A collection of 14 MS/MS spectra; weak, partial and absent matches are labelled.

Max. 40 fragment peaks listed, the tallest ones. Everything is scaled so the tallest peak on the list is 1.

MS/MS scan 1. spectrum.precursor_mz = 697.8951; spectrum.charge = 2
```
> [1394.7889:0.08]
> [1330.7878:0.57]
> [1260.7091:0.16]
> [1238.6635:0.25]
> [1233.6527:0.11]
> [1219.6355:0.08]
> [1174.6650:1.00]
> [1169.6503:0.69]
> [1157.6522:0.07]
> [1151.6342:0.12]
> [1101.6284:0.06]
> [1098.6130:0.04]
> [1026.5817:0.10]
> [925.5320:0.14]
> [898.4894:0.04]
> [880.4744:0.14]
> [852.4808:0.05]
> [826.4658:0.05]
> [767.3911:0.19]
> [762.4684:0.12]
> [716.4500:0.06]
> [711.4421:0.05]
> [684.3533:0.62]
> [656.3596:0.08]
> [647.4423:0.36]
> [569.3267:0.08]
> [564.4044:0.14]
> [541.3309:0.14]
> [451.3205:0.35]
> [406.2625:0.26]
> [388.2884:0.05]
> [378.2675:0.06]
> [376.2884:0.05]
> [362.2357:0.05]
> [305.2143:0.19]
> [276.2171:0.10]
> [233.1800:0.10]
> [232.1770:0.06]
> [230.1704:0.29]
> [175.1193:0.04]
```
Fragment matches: -
Best hit: none found
Measured neutral mass: 1393.776 Da

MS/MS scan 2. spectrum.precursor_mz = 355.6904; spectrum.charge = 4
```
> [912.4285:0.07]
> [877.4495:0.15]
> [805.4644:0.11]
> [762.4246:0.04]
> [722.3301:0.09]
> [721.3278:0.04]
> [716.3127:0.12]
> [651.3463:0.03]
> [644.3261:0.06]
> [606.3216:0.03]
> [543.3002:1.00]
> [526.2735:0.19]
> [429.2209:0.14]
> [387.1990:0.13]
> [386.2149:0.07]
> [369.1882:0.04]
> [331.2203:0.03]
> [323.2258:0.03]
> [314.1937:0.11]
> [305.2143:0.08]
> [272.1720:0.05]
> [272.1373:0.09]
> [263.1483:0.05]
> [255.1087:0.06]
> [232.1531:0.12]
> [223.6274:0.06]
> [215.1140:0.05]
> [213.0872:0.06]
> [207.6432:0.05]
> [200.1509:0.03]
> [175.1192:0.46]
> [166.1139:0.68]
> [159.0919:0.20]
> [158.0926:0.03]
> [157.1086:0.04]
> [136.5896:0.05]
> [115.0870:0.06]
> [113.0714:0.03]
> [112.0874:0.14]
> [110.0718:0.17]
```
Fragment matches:
imm. R-NH3 112.0874
y1-H2O 157.1086
y1-NH3 158.0926
imm. W 159.0919
y2^2+ 166.1139
y1 175.1192
int DP 213.0872
y3-NH3^2+ 215.1140
y3^2+ 223.6274
y4-H2O^2+ 263.1483
int DR 272.1373
cleaved tag 305.2143
y2-NH3 314.1937
y2 331.2203
int RDP 369.1882
y3-NH3 429.2209
y4-NH3 526.2735
y4 543.3002
b2 606.3216
b3 762.4246
b4 877.4495
y7-NH3 912.4285
Best hit: [+304.2071]-WDRDPDRR
Estimated confidence: 95%
Not ruled out: none
Modified residues: a TMTpro tag on the N-terminus
Measured neutral mass: 1418.732 Da

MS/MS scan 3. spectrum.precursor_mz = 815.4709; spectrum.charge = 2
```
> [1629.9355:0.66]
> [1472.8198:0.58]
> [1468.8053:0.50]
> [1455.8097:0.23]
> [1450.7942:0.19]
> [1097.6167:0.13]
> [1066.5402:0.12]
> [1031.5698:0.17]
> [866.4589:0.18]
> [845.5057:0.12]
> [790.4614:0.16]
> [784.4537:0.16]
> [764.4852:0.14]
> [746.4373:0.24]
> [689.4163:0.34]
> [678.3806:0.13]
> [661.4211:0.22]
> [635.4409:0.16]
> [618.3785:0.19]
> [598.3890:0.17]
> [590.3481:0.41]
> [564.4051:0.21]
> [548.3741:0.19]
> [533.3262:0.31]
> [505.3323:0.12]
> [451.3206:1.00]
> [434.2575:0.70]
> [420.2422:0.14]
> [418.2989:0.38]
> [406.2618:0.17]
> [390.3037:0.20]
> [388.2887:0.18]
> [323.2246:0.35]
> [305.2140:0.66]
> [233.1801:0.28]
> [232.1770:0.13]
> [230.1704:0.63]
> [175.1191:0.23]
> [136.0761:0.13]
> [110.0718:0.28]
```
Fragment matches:
cleaved tag 305.2140
b1 420.2422
y1 451.3206
y2 548.3741
precursor 1629.9355
Best hit: [+304.2071]-DVFSVETPK[+304.2071]
Estimated confidence: 30%
Not ruled out: [+304.2071]-DLGSLSSQSK[+304.2071] (prob. 15%); something else (prob. 55%)
The fragments do not clearly separate these candidates.
Measured neutral mass: 1628.927 Da

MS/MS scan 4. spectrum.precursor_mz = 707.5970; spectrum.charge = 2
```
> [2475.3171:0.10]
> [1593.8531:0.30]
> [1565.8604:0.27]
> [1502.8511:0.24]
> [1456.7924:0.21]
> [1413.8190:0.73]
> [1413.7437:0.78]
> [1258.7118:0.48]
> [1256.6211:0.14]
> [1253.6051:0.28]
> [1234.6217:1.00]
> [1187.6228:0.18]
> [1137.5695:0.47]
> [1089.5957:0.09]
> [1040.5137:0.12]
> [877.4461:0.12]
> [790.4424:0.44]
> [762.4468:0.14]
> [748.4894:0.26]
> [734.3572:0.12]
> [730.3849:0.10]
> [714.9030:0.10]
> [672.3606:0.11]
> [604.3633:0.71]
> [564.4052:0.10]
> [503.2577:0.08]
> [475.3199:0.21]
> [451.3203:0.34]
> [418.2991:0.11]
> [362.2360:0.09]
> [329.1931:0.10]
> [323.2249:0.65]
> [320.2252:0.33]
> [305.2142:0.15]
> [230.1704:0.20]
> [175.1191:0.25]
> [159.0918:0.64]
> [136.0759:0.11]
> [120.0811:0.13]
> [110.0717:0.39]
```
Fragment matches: -
Best hit: unidentified
Measured neutral mass: 1413.179 Da

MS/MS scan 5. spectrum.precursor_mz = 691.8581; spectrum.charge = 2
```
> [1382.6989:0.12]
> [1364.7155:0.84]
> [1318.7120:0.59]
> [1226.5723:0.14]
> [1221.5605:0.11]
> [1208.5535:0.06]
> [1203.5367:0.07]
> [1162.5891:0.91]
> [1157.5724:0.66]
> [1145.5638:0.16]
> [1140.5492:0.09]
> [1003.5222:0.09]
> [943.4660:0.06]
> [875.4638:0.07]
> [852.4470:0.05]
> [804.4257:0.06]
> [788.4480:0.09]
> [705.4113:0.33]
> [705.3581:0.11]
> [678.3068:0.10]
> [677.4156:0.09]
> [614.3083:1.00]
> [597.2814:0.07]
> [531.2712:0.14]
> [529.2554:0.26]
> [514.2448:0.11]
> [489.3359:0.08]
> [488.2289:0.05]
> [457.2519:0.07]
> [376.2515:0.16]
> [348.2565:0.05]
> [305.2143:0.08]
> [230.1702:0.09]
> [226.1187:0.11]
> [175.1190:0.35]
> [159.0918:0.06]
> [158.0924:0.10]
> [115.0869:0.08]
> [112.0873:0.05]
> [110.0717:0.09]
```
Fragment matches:
imm. R-NH3 112.0873
y1-NH3 158.0924
y1 175.1190
cleaved tag 305.2143
a1 348.2565
b1 376.2515
b2 489.3359
y4-NH3 514.2448
y4 531.2712
y5-CH4SO 614.3083
a4 677.4156
y5 678.3068
b4 705.4113
b5-CH4SO 788.4480
b5 852.4470
y8-CH4SO 943.4660
Best hit: [+304.2071]-ALTDM[+15.9949]PQMR
Estimated confidence: 85%
Not ruled out: something else (prob. 15%)
Modified residues: a TMTpro tag on the N-terminus and oxidation on M5
Measured neutral mass: 1381.702 Da

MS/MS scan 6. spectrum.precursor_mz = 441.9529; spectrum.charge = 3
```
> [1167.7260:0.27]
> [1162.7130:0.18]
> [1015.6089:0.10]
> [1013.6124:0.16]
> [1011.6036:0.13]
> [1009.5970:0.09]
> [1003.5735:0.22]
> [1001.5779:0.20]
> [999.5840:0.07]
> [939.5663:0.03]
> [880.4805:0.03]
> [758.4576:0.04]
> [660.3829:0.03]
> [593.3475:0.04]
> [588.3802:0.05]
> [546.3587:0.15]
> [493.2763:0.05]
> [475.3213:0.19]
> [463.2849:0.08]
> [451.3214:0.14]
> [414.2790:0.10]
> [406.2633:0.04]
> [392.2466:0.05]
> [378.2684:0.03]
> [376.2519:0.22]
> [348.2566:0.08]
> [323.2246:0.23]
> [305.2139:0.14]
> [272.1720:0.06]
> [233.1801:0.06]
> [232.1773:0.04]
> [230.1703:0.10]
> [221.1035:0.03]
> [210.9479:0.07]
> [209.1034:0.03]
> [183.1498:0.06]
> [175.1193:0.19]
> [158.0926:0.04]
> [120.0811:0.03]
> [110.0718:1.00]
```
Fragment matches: -
Best hit: no confident match
Measured neutral mass: 1322.837 Da

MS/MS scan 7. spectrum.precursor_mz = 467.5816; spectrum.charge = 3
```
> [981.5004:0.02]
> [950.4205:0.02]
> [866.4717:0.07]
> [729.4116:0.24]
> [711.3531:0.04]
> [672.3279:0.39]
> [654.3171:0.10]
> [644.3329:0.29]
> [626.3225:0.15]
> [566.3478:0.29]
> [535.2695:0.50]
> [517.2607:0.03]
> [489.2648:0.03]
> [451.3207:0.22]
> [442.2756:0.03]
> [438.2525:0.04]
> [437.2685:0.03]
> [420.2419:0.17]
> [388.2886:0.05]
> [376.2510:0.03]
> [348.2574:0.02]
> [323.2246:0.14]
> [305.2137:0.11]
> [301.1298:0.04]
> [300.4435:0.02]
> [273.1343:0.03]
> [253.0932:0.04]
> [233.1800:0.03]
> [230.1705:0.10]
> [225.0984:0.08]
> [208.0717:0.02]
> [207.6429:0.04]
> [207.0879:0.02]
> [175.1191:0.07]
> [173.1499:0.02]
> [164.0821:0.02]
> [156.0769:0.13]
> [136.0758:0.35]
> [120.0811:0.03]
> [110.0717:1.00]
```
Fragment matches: -
Best hit: no reliable match
Measured neutral mass: 1399.723 Da

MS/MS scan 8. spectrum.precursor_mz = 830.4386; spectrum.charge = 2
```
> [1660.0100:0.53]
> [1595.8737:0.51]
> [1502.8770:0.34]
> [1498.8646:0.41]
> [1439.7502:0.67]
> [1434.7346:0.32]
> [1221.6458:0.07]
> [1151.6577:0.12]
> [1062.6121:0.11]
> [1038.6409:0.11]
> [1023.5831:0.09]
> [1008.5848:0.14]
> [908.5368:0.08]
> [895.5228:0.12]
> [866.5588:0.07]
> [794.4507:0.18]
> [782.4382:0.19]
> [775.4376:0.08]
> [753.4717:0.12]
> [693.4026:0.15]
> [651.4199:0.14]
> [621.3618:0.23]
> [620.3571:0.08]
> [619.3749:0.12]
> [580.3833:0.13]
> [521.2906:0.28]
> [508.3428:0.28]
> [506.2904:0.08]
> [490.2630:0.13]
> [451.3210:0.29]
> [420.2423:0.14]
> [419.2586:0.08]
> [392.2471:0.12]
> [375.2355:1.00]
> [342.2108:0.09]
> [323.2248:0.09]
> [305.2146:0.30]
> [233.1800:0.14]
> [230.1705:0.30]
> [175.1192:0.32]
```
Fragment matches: -
Best hit: unassigned
Measured neutral mass: 1658.863 Da

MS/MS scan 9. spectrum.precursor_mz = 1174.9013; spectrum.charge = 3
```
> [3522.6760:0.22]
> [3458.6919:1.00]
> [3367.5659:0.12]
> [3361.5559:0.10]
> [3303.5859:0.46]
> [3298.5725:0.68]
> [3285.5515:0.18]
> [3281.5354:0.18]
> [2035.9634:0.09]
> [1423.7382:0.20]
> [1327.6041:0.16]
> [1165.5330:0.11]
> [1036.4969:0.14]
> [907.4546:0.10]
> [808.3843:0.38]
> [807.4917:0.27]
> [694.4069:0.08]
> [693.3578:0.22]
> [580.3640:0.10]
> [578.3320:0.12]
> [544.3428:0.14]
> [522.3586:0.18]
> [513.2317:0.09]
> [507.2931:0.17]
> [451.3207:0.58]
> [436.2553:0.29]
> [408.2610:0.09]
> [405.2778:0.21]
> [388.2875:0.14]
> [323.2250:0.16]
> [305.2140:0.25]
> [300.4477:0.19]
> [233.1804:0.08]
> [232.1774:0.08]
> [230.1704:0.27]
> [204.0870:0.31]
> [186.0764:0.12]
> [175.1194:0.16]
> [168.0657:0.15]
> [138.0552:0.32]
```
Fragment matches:
cleaved tag 305.2140
a1 408.2610
b1 436.2553
y1 451.3207
b2 507.2931
b3 578.3320
y2 580.3640
b4 693.3578
y3 694.4069
y4 807.4917
b5 808.3843
b6 907.4546
b7 1036.4969
b8 1165.5330
y9 1423.7382
b15-CH4SO 2035.9634
precursor 3522.6760
Best hit: [+304.2071]-MAADDVEEYM[+15.9949]IERPEPEFQDLNEK[+304.2071]
Estimated confidence: 99%
Not ruled out: none
Modified residues: a TMTpro tag on the N-terminus, oxidation on M10 and a TMTpro tag on K24
Measured neutral mass: 3521.682 Da

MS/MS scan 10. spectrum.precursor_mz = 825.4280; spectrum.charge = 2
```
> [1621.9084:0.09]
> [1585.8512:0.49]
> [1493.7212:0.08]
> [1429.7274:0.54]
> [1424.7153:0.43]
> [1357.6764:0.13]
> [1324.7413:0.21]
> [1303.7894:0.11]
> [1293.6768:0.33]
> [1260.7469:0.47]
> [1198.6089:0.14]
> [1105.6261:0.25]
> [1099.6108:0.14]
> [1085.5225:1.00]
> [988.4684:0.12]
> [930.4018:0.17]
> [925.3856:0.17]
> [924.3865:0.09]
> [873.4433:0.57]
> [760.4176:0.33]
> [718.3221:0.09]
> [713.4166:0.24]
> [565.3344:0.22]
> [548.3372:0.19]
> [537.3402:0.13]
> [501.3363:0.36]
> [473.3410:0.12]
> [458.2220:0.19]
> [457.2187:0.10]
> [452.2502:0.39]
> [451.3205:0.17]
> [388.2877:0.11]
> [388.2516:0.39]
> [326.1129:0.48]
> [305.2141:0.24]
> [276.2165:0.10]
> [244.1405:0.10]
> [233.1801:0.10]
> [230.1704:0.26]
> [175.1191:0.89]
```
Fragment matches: -
Best hit: no reliable match
Measured neutral mass: 1648.841 Da

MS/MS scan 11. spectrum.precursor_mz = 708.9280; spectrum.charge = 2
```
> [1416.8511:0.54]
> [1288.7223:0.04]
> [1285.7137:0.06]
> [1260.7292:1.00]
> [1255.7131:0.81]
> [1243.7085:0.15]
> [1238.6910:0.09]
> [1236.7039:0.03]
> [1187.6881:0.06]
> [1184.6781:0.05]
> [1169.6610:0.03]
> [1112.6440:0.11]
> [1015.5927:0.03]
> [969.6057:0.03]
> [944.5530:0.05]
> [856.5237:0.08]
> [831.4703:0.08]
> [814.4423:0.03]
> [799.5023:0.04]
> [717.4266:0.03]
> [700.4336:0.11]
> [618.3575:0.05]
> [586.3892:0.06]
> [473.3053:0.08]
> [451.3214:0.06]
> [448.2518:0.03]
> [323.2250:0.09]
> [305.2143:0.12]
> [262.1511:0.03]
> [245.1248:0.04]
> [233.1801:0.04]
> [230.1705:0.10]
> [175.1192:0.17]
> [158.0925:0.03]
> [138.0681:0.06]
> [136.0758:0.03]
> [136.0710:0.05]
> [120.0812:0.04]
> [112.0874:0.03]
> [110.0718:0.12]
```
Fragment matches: -
Best hit: not identified
Measured neutral mass: 1415.841 Da

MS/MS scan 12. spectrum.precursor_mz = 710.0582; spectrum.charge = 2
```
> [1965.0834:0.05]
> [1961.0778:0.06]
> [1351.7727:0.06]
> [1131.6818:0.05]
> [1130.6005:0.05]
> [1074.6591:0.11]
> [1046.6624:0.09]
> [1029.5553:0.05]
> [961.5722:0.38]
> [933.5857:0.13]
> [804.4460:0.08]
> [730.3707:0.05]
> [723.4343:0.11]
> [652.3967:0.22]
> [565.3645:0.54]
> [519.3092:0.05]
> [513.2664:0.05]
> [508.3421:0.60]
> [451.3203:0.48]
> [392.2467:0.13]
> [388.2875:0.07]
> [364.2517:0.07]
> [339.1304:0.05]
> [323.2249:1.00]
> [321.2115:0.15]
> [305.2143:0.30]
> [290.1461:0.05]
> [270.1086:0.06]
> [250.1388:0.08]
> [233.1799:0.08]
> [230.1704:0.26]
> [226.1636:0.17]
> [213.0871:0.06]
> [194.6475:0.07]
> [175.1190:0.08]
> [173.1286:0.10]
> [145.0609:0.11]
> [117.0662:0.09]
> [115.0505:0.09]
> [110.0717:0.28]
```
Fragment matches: -
Best hit: no reliable match
Measured neutral mass: 1418.102 Da

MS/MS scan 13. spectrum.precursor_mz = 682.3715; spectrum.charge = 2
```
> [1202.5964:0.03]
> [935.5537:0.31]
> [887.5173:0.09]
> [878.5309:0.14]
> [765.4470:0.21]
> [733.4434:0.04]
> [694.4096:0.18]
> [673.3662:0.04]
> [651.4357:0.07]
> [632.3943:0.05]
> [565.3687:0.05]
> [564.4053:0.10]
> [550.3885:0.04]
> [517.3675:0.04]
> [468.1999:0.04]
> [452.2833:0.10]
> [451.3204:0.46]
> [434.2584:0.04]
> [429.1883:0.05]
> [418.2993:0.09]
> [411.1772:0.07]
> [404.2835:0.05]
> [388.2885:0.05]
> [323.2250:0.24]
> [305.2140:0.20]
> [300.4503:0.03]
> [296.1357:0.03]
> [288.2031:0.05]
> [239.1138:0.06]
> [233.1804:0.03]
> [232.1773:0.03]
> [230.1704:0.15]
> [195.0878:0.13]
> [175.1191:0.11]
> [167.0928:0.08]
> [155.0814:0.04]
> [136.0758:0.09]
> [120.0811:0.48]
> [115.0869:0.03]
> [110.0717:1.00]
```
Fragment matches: -
Best hit: unknown
Measured neutral mass: 1362.728 Da

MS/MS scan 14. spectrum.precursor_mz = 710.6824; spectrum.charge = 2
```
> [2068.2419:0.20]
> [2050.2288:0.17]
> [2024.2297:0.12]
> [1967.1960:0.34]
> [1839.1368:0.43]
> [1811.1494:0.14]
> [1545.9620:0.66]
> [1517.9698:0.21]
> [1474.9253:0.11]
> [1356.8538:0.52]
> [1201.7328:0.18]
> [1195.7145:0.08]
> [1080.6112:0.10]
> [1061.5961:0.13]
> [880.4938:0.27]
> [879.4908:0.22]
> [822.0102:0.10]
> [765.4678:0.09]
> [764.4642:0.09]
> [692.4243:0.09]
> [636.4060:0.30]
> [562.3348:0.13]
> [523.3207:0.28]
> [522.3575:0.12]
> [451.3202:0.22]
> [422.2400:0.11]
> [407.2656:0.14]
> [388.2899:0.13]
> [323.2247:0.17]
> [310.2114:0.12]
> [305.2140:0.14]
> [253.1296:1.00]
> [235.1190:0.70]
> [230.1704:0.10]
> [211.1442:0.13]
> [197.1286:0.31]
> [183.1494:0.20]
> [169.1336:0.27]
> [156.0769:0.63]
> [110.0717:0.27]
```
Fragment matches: -
Best hit: unknown
Measured neutral mass: 1419.350 Da

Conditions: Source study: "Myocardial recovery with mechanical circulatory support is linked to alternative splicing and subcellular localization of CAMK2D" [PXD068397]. The sample comes from Homo sapiens. The proteins underwent trypsin digestion. Spectrometer: Q Exactive HF-X. Charge deconvolution was applied to those fragments whose charge was readable.